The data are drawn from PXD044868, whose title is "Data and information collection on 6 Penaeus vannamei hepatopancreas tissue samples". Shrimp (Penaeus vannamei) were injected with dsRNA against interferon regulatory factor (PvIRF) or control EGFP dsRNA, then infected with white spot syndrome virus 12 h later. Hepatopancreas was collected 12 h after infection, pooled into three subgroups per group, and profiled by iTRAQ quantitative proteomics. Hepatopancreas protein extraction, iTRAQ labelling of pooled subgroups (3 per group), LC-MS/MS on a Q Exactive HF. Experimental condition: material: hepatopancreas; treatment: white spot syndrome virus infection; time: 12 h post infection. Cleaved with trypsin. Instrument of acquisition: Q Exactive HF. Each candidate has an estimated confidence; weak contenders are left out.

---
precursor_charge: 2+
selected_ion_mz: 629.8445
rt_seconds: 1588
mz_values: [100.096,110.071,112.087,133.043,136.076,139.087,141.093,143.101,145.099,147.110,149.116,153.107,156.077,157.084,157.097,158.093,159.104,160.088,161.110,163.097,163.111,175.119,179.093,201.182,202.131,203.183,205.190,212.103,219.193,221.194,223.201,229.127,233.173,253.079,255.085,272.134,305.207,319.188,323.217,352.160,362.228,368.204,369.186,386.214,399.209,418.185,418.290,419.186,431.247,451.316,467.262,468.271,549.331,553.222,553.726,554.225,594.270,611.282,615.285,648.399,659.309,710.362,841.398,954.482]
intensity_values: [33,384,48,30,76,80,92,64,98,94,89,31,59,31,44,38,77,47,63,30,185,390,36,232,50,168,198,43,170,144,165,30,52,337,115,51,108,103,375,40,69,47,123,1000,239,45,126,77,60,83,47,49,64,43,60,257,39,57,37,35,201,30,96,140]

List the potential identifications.
[iTRAQ8plex]-LMVPDHSR (0.95)

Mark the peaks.
y1 175.12, y3 399.21, y5 611.28, y6 710.36, y7 841.40, b1 418.29, b2 549.33, b3 648.40, y1-NH3 158.09, y5-NH3 594.27, H immonium 110.07, R-NH3 immonium 112.09